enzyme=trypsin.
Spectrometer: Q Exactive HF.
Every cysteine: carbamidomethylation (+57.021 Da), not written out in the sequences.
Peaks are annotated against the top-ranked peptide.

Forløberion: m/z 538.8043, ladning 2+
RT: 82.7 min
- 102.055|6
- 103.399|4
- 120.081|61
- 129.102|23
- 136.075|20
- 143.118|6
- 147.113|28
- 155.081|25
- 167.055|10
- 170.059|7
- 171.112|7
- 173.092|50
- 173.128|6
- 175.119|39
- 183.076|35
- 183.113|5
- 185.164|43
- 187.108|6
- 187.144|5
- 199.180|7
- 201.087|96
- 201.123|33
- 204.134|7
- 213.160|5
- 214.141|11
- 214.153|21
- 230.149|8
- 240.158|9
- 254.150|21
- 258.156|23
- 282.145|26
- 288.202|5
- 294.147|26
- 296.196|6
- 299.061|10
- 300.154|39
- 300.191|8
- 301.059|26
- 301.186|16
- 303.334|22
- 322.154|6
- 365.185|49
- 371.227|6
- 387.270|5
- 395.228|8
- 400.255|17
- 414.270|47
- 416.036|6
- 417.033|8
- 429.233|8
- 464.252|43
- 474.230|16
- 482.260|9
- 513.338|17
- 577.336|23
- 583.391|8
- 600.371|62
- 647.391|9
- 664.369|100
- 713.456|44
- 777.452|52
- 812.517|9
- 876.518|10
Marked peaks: {"a1": 102.055, "y1-H2O": 129.102, "int AV-CO": 143.118, "y1": 147.113, "int AV": 171.112, "a2": 173.092, "int LS-CO": 173.128, "b2-H2O": 183.076, "int LS-H2O": 183.113, "int VL-CO": 185.164, "b2": 201.087, "int LS": 201.123, "int VL": 213.160, "y2-CH4SO": 230.149, "b3-H2O": 282.145, "y2": 294.147, "b3": 300.154, "int VLS": 300.191, "y3-CH4SO": 301.186, "y3": 365.185, "int AVLS": 371.227, "b4-H2O": 395.228, "y4-CH4SO": 400.255, "y4": 464.252, "b5-H2O": 482.260, "y5-CH4SO": 513.338, "y5": 577.336, "y6-CH4SO": 600.371, "y6": 664.369, "y7-CH4SO": 713.456, "y7": 777.452, "y8-CH4SO": 812.517, "y8": 876.518}
Rank 1: EAVLSLVAM(ox)K, high
Modified residues: oxidation on M9
Formula: C47H85N11O15S
Calculated monoisotopic mass: 1075.5947 Da
Order not fixed by the main ion series: E1-A2